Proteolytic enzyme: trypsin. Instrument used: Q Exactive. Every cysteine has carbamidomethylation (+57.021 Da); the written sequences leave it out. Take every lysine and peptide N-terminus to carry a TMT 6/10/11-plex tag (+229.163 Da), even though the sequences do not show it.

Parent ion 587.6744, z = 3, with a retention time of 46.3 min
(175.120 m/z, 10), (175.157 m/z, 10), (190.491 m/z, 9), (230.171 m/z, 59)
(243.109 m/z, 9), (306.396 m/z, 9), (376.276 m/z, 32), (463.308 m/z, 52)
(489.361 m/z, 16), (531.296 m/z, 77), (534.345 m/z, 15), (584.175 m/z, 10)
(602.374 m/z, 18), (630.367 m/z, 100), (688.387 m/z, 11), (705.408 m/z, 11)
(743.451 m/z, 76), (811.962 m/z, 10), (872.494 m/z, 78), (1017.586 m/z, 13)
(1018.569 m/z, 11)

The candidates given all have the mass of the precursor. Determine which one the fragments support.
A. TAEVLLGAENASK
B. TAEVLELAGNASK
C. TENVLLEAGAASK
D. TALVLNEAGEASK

Best fit: B
The counts of b and y ions that match are 7 for A, 9 for B, 3 for C and 3 for D.

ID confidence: secure
Ions assigned: cleaved tag (230.171); int(AGN) (243.109); y1 (376.276); y2 (463.308); b3 (531.296); y3 (534.345); a4 (602.374); b4 (630.367); y5-NH3 (688.387); y5 (705.408); b5 (743.451); b6 (872.494); y8 (1018.569)